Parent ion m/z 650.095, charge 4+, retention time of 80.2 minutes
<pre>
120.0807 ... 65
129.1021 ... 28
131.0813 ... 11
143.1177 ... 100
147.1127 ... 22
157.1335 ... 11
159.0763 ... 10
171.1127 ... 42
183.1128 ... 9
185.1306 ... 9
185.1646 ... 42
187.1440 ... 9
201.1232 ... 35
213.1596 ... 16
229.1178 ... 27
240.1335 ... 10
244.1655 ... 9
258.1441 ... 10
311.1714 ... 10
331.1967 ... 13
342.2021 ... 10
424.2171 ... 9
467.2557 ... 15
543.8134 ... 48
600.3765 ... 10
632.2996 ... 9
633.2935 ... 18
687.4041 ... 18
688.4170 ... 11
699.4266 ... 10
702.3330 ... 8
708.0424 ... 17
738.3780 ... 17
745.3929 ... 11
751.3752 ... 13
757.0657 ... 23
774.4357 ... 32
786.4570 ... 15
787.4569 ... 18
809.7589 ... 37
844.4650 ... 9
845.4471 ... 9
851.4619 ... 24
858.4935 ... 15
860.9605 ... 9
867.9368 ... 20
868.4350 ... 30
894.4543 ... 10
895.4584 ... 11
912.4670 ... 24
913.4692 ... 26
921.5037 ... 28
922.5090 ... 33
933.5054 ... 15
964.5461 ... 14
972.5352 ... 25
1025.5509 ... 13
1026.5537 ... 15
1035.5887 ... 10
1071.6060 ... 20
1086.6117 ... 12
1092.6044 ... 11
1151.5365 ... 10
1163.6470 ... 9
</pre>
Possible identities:
1. AVSAFGDTKTNSAALAQILAKDYNK, near certain, 99%
PTMs: none
Formula: C114H185N31O38
Theoretical neutral mass: 2596.3497 Da
Explained intensity: 38%
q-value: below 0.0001
Neutral mass: 2596.351 Da
Residues whose order the peaks leave open: A1-V2, G6-K9, T10-L15, A20-D22
Peak annotations: a2 = 143.1177, F immonium = 120.0807, b2 = 171.1127, y23^3+ = 809.7589, y1-H2O = 129.1021, y7 = 851.4619, y21^3+ = 757.0657, y1 = 147.1127, y6 = 738.3780, y20^3+ = 708.0424, y8 = 964.5461, y2^2+ = 131.0813, y9 = 1092.6044, b3 = 258.1441, b4-H2O = 311.1714, b3-H2O = 240.1335, y10 = 1163.6470, y3 = 424.2171, y16^2+ = 860.9605
Further peaks fit a co-eluting peptide: EVDKETPIIFSSGLVSPK, 3+, precursor 649.36. Ions: b2 = 229.1178, y2 = 244.1655, y3 = 331.1967, y7 = 687.4041, b6 = 702.3330, y8 = 774.4357, b8 = 912.4670, y9 = 921.5037, b9 = 1025.5509

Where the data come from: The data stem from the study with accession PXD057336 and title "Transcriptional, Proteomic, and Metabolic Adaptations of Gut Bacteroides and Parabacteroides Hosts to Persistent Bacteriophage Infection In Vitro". Enzymatic digestion was performed using trypsin. Instrument used: Orbitrap Exploris 480. Fragmentation used: HCD.